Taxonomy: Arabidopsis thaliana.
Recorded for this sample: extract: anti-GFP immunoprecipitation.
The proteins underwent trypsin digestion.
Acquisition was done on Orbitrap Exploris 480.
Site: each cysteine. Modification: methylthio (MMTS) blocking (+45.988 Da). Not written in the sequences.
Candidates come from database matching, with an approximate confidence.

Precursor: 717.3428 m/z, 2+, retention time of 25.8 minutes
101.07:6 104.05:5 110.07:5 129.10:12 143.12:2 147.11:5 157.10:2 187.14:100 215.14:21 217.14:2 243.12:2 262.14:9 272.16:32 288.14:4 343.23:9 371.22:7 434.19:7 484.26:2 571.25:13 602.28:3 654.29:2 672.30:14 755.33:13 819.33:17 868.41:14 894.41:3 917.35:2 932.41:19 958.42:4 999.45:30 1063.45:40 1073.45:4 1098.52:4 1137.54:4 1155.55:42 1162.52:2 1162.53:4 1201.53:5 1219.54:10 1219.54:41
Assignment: TIGVMIM[+15.9949]THGDDK, very strong, 99%
Formula: C59H100N16O21S2
Bonds covered: 10 of 12
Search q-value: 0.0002
Neutral mass: 1432.671 Da
Fragment annotation:
147.11	y1
262.14	y2
434.19	y4
571.25	y5
672.30	y6
819.33	y7
932.41	y8
1063.45	y9
1162.52	y10
1219.54	y11
215.14	b2
272.16	b3
129.10	y1-18
654.29	y6-18
755.33	y7-64
868.41	y8-64
999.45	y9-64
1098.52	y10-64
1155.55	y11-64
1201.53	y11-18
484.26	b5-18
187.14	a2
157.10	internal-GV
288.14	internal-GVM
104.05	imm(M)
110.07	imm(H)